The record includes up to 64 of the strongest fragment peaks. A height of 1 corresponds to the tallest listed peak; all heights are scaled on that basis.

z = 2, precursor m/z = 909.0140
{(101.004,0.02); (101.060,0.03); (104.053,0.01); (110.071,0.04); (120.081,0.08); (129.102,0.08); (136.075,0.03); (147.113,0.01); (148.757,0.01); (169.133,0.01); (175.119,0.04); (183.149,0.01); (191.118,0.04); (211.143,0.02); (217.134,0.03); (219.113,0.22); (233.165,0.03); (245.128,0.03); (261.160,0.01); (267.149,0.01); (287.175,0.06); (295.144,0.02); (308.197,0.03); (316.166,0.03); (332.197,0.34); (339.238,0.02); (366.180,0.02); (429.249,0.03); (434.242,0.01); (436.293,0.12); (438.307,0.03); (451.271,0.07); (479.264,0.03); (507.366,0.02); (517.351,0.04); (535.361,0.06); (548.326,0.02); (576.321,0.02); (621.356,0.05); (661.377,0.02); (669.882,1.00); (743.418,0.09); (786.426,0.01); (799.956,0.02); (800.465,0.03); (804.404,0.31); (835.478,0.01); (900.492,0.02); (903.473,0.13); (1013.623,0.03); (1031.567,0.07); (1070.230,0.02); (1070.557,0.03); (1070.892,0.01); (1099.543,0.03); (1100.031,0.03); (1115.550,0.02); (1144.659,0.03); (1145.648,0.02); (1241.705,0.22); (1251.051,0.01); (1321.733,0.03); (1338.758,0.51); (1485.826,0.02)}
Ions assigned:
imm. M 104.053
imm. F 120.081
y1+ 175.119
internal PL-CO 183.149
a2+ 191.118
internal PL 211.143
internal FP-CO 217.134
b2+ 219.113
internal LF-CO 233.165
internal FP 245.128
internal LF 261.160
internal PPL 308.197
b3+ 332.197
internal PLK 339.238
internal ALFP 429.249
internal PPLK 436.293
internal PLKV 438.307
a4+ 451.271
b4+ 479.264
internal PPLKV 535.361
a5+ 548.326
b5+ 576.321
y12++ 621.356
y13++ 669.882
y14++ 743.418
y15++ 799.956
y15++ M+1 800.465
y8+ 804.404
y16++ 835.478
parent-NH3++ 900.492
y9+ 903.473
b9+ 1013.623
y10+ 1031.567
y11+ 1144.659
y12+ 1241.705
y13-NH3+ 1321.733
y13+ 1338.758
y14+ 1485.826
Best hit: FALFPPLKVPAGMSVSR
Chance of being right: 99%
Other contenders: none close
Modifications: none
Formula: C86H137N21O20S
Precursor mass error: +3.6 ppm
Share of listed intensity explained: 86%
Backbone bonds with an ion: 10 of 16
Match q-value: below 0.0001
Precursor neutral mass: 1816.013 Da

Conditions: Taxon: Akkermansia muciniphila ATCC BAA-835. Recorded for this sample: strain: MucT (ATCC BAA-835); material: cells; medium: basal medium; treatment: vehicle control; time: 21 h. Digestion was done with trypsin. Fragmentation: HCD; instrument: Orbitrap Exploris 480.